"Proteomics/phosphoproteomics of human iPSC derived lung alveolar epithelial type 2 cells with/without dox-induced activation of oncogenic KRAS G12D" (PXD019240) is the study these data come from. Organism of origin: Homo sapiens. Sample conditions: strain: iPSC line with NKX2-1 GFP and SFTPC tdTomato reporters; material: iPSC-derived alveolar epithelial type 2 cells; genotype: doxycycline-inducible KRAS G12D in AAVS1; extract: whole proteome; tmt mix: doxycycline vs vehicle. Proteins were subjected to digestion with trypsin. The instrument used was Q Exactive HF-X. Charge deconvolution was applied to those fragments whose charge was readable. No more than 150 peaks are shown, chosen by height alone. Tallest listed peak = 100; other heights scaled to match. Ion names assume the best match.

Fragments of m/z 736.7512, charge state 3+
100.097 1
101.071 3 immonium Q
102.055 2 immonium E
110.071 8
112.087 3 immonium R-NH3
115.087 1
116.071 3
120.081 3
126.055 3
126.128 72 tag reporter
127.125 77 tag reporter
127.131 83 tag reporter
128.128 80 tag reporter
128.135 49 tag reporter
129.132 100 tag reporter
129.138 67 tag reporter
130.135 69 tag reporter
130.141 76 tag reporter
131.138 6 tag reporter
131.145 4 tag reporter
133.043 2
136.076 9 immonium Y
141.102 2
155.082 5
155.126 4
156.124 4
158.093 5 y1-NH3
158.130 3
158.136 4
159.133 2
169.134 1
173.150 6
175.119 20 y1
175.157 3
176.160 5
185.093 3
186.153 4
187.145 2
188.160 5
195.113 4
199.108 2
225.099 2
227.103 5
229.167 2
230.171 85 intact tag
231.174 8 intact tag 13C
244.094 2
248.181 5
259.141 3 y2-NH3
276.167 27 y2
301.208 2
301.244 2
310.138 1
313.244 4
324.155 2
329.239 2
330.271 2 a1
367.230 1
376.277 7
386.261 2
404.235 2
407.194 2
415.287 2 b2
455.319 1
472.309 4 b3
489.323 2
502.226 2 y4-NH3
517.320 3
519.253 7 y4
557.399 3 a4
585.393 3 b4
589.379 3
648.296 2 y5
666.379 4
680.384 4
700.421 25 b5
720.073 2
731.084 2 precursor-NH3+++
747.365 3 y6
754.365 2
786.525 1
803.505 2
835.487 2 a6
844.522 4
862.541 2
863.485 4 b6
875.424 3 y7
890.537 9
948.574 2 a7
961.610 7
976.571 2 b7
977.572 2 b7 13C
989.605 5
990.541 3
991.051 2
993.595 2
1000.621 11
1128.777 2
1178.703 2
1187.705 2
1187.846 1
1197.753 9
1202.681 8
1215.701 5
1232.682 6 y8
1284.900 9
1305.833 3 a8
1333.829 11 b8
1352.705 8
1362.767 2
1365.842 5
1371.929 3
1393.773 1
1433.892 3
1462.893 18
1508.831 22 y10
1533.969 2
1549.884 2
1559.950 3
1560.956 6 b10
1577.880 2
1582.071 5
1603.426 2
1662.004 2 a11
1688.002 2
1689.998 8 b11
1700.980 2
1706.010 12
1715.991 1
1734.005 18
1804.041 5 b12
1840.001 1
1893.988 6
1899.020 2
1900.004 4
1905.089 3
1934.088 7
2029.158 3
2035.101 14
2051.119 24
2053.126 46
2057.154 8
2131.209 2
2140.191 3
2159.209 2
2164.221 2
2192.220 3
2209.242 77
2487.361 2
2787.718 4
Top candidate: [TMT6plex]-KGGLDYLK[TMT6plex]QVENETR
Assignment confidence: 0.60
Alternatives: K[TMT6plex]GGLDYLK[TMT6plex]QVENETR (0.35)
These differ only in where the modification sits.
Protein: Leucine zipper protein 1 (LUZP1, Q86V48)
Protein positions: 258-272
Precursor neutral mass: 2207.232 Da